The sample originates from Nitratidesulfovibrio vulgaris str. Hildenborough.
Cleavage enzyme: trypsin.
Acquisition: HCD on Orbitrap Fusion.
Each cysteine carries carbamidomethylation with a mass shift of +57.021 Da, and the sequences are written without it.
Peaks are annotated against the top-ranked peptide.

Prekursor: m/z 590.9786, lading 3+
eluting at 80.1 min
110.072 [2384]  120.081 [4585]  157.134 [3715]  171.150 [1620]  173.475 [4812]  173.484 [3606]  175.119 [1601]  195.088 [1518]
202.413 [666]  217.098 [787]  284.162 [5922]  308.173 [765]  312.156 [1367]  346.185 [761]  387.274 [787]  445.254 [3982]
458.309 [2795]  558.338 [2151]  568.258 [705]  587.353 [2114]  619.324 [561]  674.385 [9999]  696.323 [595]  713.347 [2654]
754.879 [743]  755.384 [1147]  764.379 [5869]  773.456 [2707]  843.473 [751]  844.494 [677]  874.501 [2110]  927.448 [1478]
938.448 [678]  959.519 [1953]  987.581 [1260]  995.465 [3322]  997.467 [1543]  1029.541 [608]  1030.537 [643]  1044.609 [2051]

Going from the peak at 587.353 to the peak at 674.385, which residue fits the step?
A gap of 87.032 fits serine (S), residue mass 87.032.

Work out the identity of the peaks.
175.12 -> y1 | 387.27 -> y3 | 458.31 -> y4 | 587.35 -> y5 | 674.39 -> y6 | 773.46 -> y7 | 844.49 -> y8 | 959.52 -> y9 | 713.35 -> b7 | 927.45 -> b9 | 696.32 -> b7-NH3 | 171.15 -> a2

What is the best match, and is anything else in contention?
VVGQEEAVDAVSEAVLR (confidence 0.99)
Probably co-isolated: FNGEVGHDADGLIVNGR (3+), giving 346.19 -> y3 | 445.25 -> y4 | 558.34 -> y5 | 843.47 -> y8 | 1029.54 -> y10